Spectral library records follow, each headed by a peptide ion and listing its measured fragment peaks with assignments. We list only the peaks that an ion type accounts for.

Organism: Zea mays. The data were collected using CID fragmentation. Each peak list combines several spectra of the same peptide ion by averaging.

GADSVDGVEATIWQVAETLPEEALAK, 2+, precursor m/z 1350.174
mz:1584.812 int:6 [y14]
mz:1341.149 int:13 [parent-H2O++]
mz:1301.580 int:8 [b13]
mz:1283.573 int:10 [b13-H2O]
mz:1270.680 int:5 [y12]
mz:1171.606 int:22 [y11]
mz:1115.499 int:31 [b12]
mz:1100.574 int:10 [y10]
mz:1097.494 int:25 [b12-H2O]
mz:1003.413 int:13 [b11 isotope]
mz:1002.423 int:14 [b11]
mz:984.413 int:14 [b11-H2O]
mz:972.545 int:8 [y9 isotope]
mz:971.527 int:25 [y9]
mz:901.375 int:30 [b10]
mz:870.481 int:23 [y8]
mz:830.344 int:21 [b9]
mz:757.399 int:100 [y7]
mz:701.299 int:35 [b8]
mz:683.296 int:12 [b8-H2O]
mz:545.221 int:18 [b6]
mz:402.268 int:7 [y4]
mz:331.230 int:5 [y3]
mz:218.145 int:5 [y2]
ID confidence: very high, 99%

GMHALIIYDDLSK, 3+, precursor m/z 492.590
mz:853.420 int:21 [y7]
mz:740.335 int:100 [y6]
mz:736.409 int:16 [b7]
mz:624.323 int:12 [b6 isotope]
mz:623.327 int:58 [b6]
mz:596.342 int:4 [a6 isotope]
mz:595.330 int:10 [a6]
mz:577.275 int:37 [y5]
mz:559.266 int:4 [y5-H2O]
mz:510.245 int:54 [b5]
mz:482.247 int:5 [a5]
mz:462.250 int:4 [y4]
mz:397.161 int:30 [b4]
mz:394.119 int:10 [int(YDD)]
mz:344.142 int:4 [int(DDL)]
mz:326.121 int:7 [b3]
mz:234.138 int:6 [y2]
ID confidence: very high, 99%

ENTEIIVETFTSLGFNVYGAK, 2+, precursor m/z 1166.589
mz:1533.731 int:25 [y14]
mz:1404.691 int:23 [y13]
mz:1055.539 int:40 [y10]
mz:1029.496 int:42 [b9]
mz:1012.481 int:32 [b9-NH3]
mz:968.508 int:46 [y9]
mz:928.453 int:60 [b8]
mz:855.425 int:100 [y8]
mz:799.413 int:80 [b7]
mz:798.412 int:38 [y7]
mz:700.343 int:86 [b6]
mz:682.329 int:40 [b6-H2O]
mz:651.342 int:30 [y6]
mz:587.261 int:86 [b5]
mz:569.245 int:30 [b5-H2O]
mz:475.175 int:28 [b4 isotope]
mz:474.178 int:45 [b4]
mz:438.229 int:41 [y4]
ID confidence: very high, 99%

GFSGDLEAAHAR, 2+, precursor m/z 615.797
mz:1026.481 int:67 [y10]
mz:1008.463 int:7 [y10-H2O]
mz:939.453 int:52 [y9]
mz:921.442 int:4 [y9-H2O]
mz:882.427 int:19 [y8]
mz:777.326 int:6 [b8]
mz:767.409 int:62 [y7]
mz:750.384 int:13 [y7-NH3]
mz:749.391 int:6 [y7-H2O]
mz:688.278 int:6 [b7-H2O]
mz:654.321 int:100 [y6]
mz:637.321 int:4 [y6-H2O isotope]
mz:636.309 int:14 [y6-H2O]
mz:606.783 int:7 [parent-H2O++]
mz:559.244 int:10 [b6-H2O]
mz:525.280 int:45 [y5]
mz:513.744 int:10 [y10++]
mz:464.170 int:14 [b5]
mz:454.242 int:31 [y4]
mz:446.157 int:12 [b5-H2O]
mz:383.206 int:14 [y3]
mz:260.081 int:5 [int(SGD)]
ID confidence: very high, 99%

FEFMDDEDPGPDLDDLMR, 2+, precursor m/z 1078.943
mz:1243.540 int:25 [y11]
mz:1129.512 int:66 [y10 isotope]
mz:1128.523 int:100 [y10]
mz:1070.414 int:17 [parent-NH3++]
mz:1069.934 int:9 [parent-H2O++]
mz:1029.334 int:67 [b8]
mz:974.453 int:28 [y8]
mz:941.369 int:21 [y16++ isotope]
mz:940.872 int:15 [y16++]
mz:914.318 int:24 [b7]
mz:867.341 int:18 [y15++]
mz:785.271 int:23 [b6]
mz:767.258 int:9 [b6-H2O]
mz:744.352 int:8 [y6-H2O]
mz:649.285 int:18 [y5]
mz:555.231 int:9 [b4]
mz:534.267 int:7 [y4]
mz:424.180 int:28 [b3]
mz:277.117 int:8 [b2]
ID confidence: very high, 99%

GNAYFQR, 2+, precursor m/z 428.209
mz:781.351 int:1 [y6-NH3]
mz:684.335 int:75 [y5]
mz:667.310 int:4 [y5-NH3]
mz:613.299 int:85 [y4]
mz:596.273 int:6 [y4-NH3]
mz:595.291 int:1 [y4-H2O]
mz:450.237 int:100 [y3]
mz:433.210 int:18 [y3-NH3]
mz:432.223 int:1 [y3-H2O]
mz:389.134 int:2 [b4-NH3]
mz:382.168 int:1 [int(AYF)]
mz:303.171 int:11 [y2]
mz:286.144 int:7 [y2-NH3]
mz:276.128 int:4 [int(FQ)]
mz:243.105 int:1 [b3]
ID confidence: very high, 99%